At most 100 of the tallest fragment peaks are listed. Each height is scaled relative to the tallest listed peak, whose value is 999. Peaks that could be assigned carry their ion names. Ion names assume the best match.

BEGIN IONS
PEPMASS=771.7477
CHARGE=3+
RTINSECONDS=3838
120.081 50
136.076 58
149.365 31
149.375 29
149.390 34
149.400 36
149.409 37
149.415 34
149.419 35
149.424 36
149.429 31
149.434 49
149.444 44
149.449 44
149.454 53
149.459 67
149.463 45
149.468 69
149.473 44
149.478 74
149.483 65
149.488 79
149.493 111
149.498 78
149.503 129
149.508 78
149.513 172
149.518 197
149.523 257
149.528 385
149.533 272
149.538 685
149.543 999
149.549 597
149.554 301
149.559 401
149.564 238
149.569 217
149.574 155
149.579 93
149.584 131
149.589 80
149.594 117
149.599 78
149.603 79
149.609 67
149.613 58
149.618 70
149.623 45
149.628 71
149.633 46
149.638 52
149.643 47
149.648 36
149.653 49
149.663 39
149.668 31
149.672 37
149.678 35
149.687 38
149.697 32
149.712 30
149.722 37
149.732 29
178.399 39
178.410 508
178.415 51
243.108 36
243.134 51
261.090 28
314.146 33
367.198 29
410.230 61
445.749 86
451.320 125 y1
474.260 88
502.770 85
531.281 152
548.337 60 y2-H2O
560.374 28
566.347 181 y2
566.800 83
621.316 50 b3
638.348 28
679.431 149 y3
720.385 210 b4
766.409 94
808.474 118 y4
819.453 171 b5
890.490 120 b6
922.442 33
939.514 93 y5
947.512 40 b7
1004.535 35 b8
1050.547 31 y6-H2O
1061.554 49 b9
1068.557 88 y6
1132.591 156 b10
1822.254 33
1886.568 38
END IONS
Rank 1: (+304.21)-NDSVVAGGGAIEMELS(+27.99)K(+304.21) (confidence 0.90)
Chemical formula: C86[13C]14H167N21[15N]4O34S | Mass error: +1.5 ppm | Share of listed intensity explained: 15% | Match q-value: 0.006 | Measured neutral mass: 2312.221 Da

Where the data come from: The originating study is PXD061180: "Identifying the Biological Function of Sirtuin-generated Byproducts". The sample analysed here came from Homo sapiens. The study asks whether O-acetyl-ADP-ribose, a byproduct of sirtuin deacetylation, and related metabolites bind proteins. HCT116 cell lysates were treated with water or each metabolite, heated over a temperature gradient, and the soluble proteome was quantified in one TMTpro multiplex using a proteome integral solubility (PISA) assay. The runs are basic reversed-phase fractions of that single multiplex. Proteins were proteolysed with trypsin. How were the spectra acquired? On Orbitrap Fusion Lumos, using HCD.